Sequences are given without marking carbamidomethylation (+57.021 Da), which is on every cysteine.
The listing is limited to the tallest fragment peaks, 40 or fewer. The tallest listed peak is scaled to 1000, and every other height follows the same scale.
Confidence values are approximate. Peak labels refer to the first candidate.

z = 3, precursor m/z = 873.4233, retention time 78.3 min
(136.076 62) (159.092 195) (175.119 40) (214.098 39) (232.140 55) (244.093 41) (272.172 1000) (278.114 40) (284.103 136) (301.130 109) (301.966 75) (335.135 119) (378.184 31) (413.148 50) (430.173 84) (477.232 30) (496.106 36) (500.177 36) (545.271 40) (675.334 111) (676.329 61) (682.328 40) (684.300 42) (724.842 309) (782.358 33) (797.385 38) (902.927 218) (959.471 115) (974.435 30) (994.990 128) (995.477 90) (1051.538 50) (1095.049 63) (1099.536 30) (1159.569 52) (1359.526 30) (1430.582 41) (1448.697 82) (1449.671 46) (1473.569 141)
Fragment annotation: y5 = 477.232; y7 +PT = 675.334; y11 = 1099.536; y14^2 +PHD = 724.842; y15^2 +D = 782.358; y18^2 +GAI = 902.927; y19^2 +L = 959.471; y20^2 +A = 994.990; y21^2 +L = 1051.538; y22^2 +S = 1095.049; y23^2 +E = 1159.569; b2 +WN = 301.130; b3 +E = 430.173; y10-17 = 995.477; b2-17 = 284.103; b3-17 = 413.148; b4-17 = 500.177; b6-17 = 684.300; b7-17 = 797.385; int NE = 244.093; imm. W = 159.092
Likeliest peptide: WNESLALGAIDPHDSLSHPTGASDK [99%]
Modified residues: none
Chemical formula: C113H172N32O40
Precursor error: +2.8 ppm
Cleavages seen: 11 of 24

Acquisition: The specimen is from Arabidopsis thaliana. The digestion used trypsin. Instrument and fragmentation method: Q Exactive HF, HCD.